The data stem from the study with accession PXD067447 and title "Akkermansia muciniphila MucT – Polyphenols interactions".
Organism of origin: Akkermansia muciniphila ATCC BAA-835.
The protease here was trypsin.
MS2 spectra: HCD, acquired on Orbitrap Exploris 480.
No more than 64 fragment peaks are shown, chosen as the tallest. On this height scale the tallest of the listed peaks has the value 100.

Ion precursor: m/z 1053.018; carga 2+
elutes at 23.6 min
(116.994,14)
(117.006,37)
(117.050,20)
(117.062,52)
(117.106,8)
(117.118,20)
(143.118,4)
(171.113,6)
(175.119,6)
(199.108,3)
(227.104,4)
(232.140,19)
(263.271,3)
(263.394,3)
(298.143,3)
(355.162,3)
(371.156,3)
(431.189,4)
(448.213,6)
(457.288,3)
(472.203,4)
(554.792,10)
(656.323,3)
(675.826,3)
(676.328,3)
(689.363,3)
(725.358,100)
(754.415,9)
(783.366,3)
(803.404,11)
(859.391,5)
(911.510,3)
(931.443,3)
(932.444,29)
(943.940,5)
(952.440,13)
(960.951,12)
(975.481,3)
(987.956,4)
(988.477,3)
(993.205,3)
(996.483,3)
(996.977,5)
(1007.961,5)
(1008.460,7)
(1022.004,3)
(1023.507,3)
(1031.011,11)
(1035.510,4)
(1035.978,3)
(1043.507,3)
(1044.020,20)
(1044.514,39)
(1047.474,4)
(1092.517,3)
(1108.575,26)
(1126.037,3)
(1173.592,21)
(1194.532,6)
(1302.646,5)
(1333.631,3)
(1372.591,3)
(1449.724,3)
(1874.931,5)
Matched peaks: 175.119 is y1, 232.140 is y2, 448.213 is y4, 689.363 is y6, 803.404 is y7, 932.444 is y8, 1047.474 is y9, 1194.532 is y10, 675.826 is y11++, 1449.724 is y12, 725.358 is y12++, 960.951 is y17++, 996.483 is y18++, 656.323 is b7, 911.510 is b9, 1173.592 is b11, 1302.646 is b12, 431.189 is y4-NH3, 1333.631 is y11-NH3, 952.440 is y17-NH3++, 987.956 is y18-NH3++, 1044.020 is p-H2O++, 1044.514 is p-NH3++, 171.113 is internal PT-CO, 199.108 is internal PT, 472.203 is internal PTGTD, 676.328 is y11++ isotope, 996.977 is y18++ isotope
Top candidate: IAPTGTDVRFDENQISEGR (confidence 0.99)
Mods: none
Molecular formula: C88H141N27O33
From protein: Valine--tRNA ligase (valS, B2UMS7)
Taxon: Akkermansia muciniphila
Order not fixed by the main ion series: P3-D7, Q14-I15, S16-E17